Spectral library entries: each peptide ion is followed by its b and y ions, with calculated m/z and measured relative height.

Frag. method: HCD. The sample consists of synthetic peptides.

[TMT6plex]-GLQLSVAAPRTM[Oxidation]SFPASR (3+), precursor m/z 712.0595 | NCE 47
(175.119, 89) <y1>
(262.151, 12) <y2>
(287.192, 51) <b1>
(333.188, 4) <y3>
(400.276, 59) <b2>
(430.241, 32) <y4>
(528.334, 100) <b3>
(577.309, 22) <y5>
(611.877, 3) <b10(2+)>
(641.418, 36) <b4>
(662.401, 1) <b11(2+)>
(664.341, 14) <y6>
(728.450, 49) <b5>
(747.380, 10) <y14(2+)>
(827.519, 16) <b6>
(898.556, 21) <b7>
(969.593, 12) <b8>

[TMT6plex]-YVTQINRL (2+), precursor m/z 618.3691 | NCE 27
(288.203, 5) <y2>
(393.234, 44) <b1>
(402.246, 7) <y3>
(492.302, 37) <b2>
(515.330, 7) <y4>
(552.822, 100) <b7(2+)>
(593.350, 15) <b3>
(643.389, 7) <y5>
(721.408, 33) <b4>
(744.436, 24) <y6>
(834.492, 25) <b5>
(843.505, 30) <y7>
(948.535, 9) <b6>

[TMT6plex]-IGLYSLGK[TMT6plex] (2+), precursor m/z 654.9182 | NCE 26
(343.254, 93) <b1>
(376.276, 10) <y1>
(400.276, 19) <b2>
(433.297, 51) <y2>
(513.360, 64) <b3>
(546.381, 27) <y3>
(633.413, 63) <y4>
(676.423, 55) <b4>
(763.455, 19) <b5>
(796.477, 77) <y5>
(876.539, 37) <b6>
(909.561, 16) <y6>
(966.582, 100) <y7>

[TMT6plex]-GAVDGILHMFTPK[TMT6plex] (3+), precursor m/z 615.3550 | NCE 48
(120.081, 4) <immonium F>
(237.168, 3) <y2(2+)>
(287.192, 15) <b1>
(358.229, 39) <b2>
(376.276, 48) <y1>
(457.297, 22) <b3>
(473.328, 100) <y2>
(496.790, 2) <b8(2+)>
(572.324, 62) <b4>
(629.346, 100) <b5>
(721.445, 6) <y4>
(742.430, 48) <b6>
(852.485, 3) <y5>
(855.514, 19) <b7>

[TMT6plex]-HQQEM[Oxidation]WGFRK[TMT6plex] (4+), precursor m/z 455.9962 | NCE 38
(184.118, 33) <b1(2+)>
(248.147, 39) <b2(2+)>
(266.692, 3) <y2(2+)>
(312.177, 22) <b3(2+)>
(340.226, 7) <y3(2+)>
(367.229, 100) <b1>
(368.737, 39) <y4(2+)>
(376.276, 18) <y1>
(376.698, 13) <b4(2+)>
(450.216, 3) <b5(2+)>
(461.777, 36) <y5(2+)>
(495.288, 22) <b2>
(535.294, 7) <y6(2+)>
(599.816, 6) <y7(2+)>
(623.346, 18) <b3>
(663.845, 2) <y8(2+)>
(752.389, 2) <b4>

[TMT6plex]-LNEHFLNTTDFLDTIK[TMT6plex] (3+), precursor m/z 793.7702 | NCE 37
(343.254, 4) <b1>
(362.203, 100) <b4(2+)>
(376.276, 55) <y1>
(435.737, 59) <b5(2+)>
(457.297, 7) <b2>
(489.360, 25) <y2>
(492.279, 20) <b6(2+)>
(549.301, 32) <b7(2+)>
(586.340, 54) <b3>
(590.407, 49) <y3>
(599.825, 6) <b8(2+)>
(650.348, 1) <b9(2+)>
(705.434, 51) <y4>
(707.862, 36) <b10(2+)>
(723.399, 56) <b4>
(781.396, 3) <b11(2+)>
(818.518, 22) <y5>
(870.467, 21) <b5>
(895.452, 1) <b13(2+)>
(965.587, 13) <y6>
(983.551, 11) <b6>
(1080.614, 10) <y7>
(1097.594, 4) <b7>
(1181.661, 6) <y8>
(1282.709, 3) <y9>
(1396.752, 3) <y10>
(1414.716, 1) <b10>

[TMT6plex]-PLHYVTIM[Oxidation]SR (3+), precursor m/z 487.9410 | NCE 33
(175.119, 6) <y1>
(262.151, 3) <y2>
(289.187, 100) <b3(2+)>
(327.223, 1) <b1>
(361.697, 1) <y6(2+)>
(370.718, 47) <b4(2+)>
(409.186, 5) <y3>
(420.252, 12) <b5(2+)>
(440.307, 84) <b2>
(470.776, 6) <b6(2+)>
(511.758, 2) <y8(2+)>
(522.270, 10) <y4>
(577.366, 76) <b3>
(623.318, 45) <y5>
(722.387, 24) <y6>
(740.429, 7) <b4>
(839.498, 1) <b5>
(885.450, 10) <y7>

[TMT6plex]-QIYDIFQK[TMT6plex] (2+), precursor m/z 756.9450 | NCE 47
(358.229, 100) <b1>
(376.276, 25) <y1>
(471.313, 24) <b2>
(504.334, 13) <y2>
(634.376, 8) <b3>
(651.403, 11) <y3>
(749.403, 52) <b4>
(764.487, 4) <y4>
(862.487, 5) <b5>
(879.514, 2) <y5>
(1009.556, 1) <b6>

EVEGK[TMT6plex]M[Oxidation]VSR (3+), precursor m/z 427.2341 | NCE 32
(175.119, 53) <y1>
(229.118, 11) <b2>
(254.631, 4) <y4(2+)>
(262.151, 75) <y2>
(361.219, 65) <y3>
(433.260, 15) <y5(2+)>
(461.771, 78) <y6(2+)>
(508.255, 55) <y4>
(526.292, 100) <y7(2+)>
(772.440, 20) <b5>

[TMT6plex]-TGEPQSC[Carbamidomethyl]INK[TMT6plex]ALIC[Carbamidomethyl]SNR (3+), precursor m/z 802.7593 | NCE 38
(175.119, 35) <y1>
(289.162, 6) <y2>
(331.218, 24) <b1>
(376.194, 15) <y3>
(388.239, 15) <b2>
(517.282, 100) <b3>
(536.225, 26) <y4>
(595.847, 6) <y8(2+)>
(614.335, 6) <b4>
(649.309, 15) <y5>
(652.869, 9) <y9(2+)>
(742.393, 15) <b5>
(762.393, 18) <y6>
(787.424, 24) <b10(2+)>
(789.426, 9) <y11(2+)>
(822.943, 32) <b11(2+)>
(829.425, 9) <b6>
(832.942, 12) <y12(2+)>
(833.430, 29) <y7>
(879.485, 29) <b12(2+)>
(936.027, 12) <b13(2+)>
(945.498, 65) <y14(2+)>
(989.456, 12) <b7>
(1016.042, 3) <b14(2+)>
(1038.530, 12) <y16(2+)>
(1102.540, 6) <b8>
(1116.579, 15) <b16(2+)>
(1190.688, 6) <y8>
(1216.583, 3) <b9>
(1304.731, 6) <y9>

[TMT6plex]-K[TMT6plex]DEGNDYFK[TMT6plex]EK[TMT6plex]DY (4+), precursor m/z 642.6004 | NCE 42
(182.081, 8) <y1>
(294.218, 11) <b1(2+)>
(297.108, 2) <y2>
(351.731, 86) <b2(2+)>
(416.252, 21) <b3(2+)>
(444.763, 7) <b4(2+)>
(501.785, 16) <b5(2+)>
(559.298, 100) <b6(2+)>
(570.837, 6) <y5(2+)>
(587.428, 6) <b1>
(640.830, 10) <b7(2+)>
(644.371, 8) <y6(2+)>
(654.366, 19) <y3>
(702.455, 12) <b2>
(714.364, 5) <b8(2+)>
(725.903, 11) <y7(2+)>
(783.409, 22) <y4>
(831.498, 2) <b3>
(868.948, 2) <y10(2+)>
(933.470, 4) <y11(2+)>
(957.514, 2) <b10(2+)>
(1002.562, 4) <b5>
(1117.589, 13) <b6>
(1140.667, 2) <y5>
(1280.652, 3) <b7>
(1427.721, 2) <b8>

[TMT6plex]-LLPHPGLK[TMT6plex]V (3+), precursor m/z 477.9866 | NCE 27
(343.254, 2) <b1>
(345.729, 20) <b4(2+)>
(371.755, 100) <y5(2+)>
(394.255, 1) <b5(2+)>
(422.766, 5) <b6(2+)>
(456.338, 25) <b2>
(475.344, 10) <y2>
(479.308, 4) <b7(2+)>
(488.811, 1) <y7(2+)>
(553.391, 9) <b3>
(588.428, 6) <y3>
(645.450, 14) <y4>
(690.450, 45) <b4>
(742.502, 26) <y5>

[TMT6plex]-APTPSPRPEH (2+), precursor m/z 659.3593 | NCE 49
(156.077, 100) <y1>
(285.119, 12) <y2>
(301.207, 97) <b1>
(318.167, 1) <y5(2+)>
(382.172, 64) <y3>
(398.260, 12) <b2>
(410.209, 2) <y7(2+)>
(468.777, 4) <b7(2+)>
(499.308, 38) <b3>
(538.273, 2) <y4>
(635.326, 14) <y5>
(683.393, 17) <b5>
(722.358, 4) <y6>
(819.411, 14) <y7>
(920.458, 2) <y8>
(1017.511, 10) <y9>

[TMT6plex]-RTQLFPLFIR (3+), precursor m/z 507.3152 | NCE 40
(175.119, 69) <y1>
(193.639, 6) <b1(2+)>
(244.163, 6) <b2(2+)>
(288.203, 8) <y2>
(308.192, 25) <b3(2+)>
(323.208, 10) <y5(2+)>
(364.734, 21) <b4(2+)>
(386.271, 3) <b1>
(435.271, 25) <y3>
(438.269, 54) <b5(2+)>
(486.795, 52) <b6(2+)>
(543.337, 46) <b7(2+)>
(548.355, 28) <y4>
(615.378, 9) <b3>
(616.871, 9) <b8(2+)>
(645.408, 100) <y5>
(673.413, 3) <b9(2+)>
(728.462, 11) <b4>
(792.477, 20) <y6>
(875.530, 15) <b5>
(905.561, 7) <y7>
(1033.619, 3) <y8>
(1085.667, 9) <b7>
(1134.667, 4) <y9>
(1232.735, 2) <b8>